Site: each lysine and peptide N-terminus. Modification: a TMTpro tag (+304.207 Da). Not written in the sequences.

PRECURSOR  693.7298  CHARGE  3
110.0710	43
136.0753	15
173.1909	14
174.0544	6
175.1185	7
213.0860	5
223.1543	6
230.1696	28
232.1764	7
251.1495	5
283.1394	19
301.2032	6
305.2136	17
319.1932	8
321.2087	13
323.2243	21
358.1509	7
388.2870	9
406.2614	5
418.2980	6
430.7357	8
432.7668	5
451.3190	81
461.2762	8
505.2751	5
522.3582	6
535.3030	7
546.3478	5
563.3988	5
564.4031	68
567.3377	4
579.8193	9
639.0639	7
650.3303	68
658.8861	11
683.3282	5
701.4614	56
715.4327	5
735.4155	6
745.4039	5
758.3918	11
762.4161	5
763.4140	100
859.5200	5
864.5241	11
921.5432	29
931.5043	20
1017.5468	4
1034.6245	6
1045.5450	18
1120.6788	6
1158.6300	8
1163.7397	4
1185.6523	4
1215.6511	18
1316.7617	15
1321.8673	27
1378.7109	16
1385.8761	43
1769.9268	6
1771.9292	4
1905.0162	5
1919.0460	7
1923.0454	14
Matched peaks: 763.4140: b4, 451.3190: y1, 564.4031: y2, 650.3303: b3, 701.4614: y3, 110.0710: Imm-H, 921.5432: y5, 931.5043: b6, 283.1394: int PAN, 1045.5450: b7, 1215.6511: b9, 305.2136: cleaved tag, 1378.7109: b10, 136.0753: Imm-Y, 1316.7617: y9, 658.8861: y9++, 758.3918: b11++, 864.5241: y4, 1158.6300: b8, 461.2762: y5++, 358.1509: int GYH, 535.3030: b2, 1034.6245: y6, 735.4155: a4, 223.1543: int HL-CO, 745.4039: b4-H2O, 432.7668: y4++, 251.1495: int HL, 715.4327: y10++, 406.2614: b1, 1017.5468: a7
Likeliest peptide: TEDLPANLGYHLK (99%)
Molecular formula: C82[13C]14H153N19[15N]4O27
Theoretical neutral mass: 2078.1657 Da
Explained intensity: 69%
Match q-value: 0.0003
Precursor neutral mass: 2078.168 Da
Order taken from the database: P5-A6

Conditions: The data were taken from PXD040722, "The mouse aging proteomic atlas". Sample organism: Mus musculus. The sample: strain: C57BL/6J; genotype: wild type; mixed in run: ages 6, 15, 24 and 30 months. Digestion of the proteins employed trypsin. Mass spectrometer used: Orbitrap Fusion Lumos.